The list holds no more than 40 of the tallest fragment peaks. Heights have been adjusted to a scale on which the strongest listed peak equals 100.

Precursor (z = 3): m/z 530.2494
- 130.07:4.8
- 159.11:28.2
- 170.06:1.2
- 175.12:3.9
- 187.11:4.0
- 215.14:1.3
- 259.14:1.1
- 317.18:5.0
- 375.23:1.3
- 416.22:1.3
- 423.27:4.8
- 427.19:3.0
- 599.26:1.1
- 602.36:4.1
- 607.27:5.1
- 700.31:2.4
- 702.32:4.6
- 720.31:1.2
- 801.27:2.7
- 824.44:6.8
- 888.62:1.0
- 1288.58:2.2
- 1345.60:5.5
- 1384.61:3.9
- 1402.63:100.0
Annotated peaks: 159.11 (a2); 175.12 (y1); 187.11 (b2); 259.14 (y2-NH3); 375.23 (y3); 427.19 (b6-H2O); 602.36 (y5); 1288.58 (y13); 1345.60 (y14); 1384.61 (y15-H2O); 1402.63 (y15)
Proposed peptide: SVGGSGGGSFGDNLVTR, carrying a sodium ion in place of a proton (+21.982 Da) at an undetermined site
Estimated confidence: 40%

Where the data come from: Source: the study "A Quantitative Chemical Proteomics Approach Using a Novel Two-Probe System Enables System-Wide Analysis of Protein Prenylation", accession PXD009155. The study covers Homo sapiens and Mus musculus. Proteins were proteolysed with trypsin. Recorded on Q Exactive.